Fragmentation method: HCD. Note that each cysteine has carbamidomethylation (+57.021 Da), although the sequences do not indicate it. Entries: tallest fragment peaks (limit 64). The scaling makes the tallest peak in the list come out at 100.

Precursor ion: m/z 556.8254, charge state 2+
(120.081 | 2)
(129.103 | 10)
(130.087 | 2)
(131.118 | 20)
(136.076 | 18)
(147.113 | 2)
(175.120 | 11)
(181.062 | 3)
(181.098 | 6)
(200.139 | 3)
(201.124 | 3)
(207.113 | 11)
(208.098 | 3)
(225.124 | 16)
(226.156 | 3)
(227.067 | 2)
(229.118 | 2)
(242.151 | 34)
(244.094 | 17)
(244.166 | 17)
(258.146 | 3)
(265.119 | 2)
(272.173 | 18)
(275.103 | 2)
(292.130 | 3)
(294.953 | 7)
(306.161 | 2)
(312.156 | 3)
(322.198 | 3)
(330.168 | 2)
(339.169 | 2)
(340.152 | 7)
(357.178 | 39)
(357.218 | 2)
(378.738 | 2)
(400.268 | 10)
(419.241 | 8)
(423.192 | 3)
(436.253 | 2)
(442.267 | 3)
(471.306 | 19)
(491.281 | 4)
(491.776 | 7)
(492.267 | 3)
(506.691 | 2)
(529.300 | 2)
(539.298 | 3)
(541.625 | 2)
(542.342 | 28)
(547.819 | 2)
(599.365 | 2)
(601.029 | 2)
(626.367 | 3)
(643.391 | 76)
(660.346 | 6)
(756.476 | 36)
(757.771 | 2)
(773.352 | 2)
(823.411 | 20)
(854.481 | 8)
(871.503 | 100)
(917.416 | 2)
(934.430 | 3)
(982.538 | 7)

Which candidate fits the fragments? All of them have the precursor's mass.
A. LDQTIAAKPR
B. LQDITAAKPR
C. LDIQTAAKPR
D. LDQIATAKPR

Answer: B
The b and y ion matches total 9 for A, 13 for B, 8 for C and 10 for D.

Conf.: 99%
Peak identities:
175.12: y1
200.14: internal AK
201.12: internal DI-CO
225.12: b2-NH3
226.16: internal KP
229.12: internal DI
242.15: b2
244.09: internal QD
272.17: y2
312.16: internal DIT-H2O
322.20: y6(2+)
330.17: internal DIT
339.17: b3-H2O
340.15: b3-NH3
357.18: b3
357.22: internal ITAA
378.74: y7(2+)
400.27: y3
436.25: y8(2+)
471.31: y4
491.28: y9-H2O(2+)
491.78: y9-NH3(2+)
542.34: y5
547.82: parent-H2O(2+)
626.37: y6-NH3
643.39: y6
756.48: y7
854.48: y8-NH3
871.50: y8
982.54: y9-NH3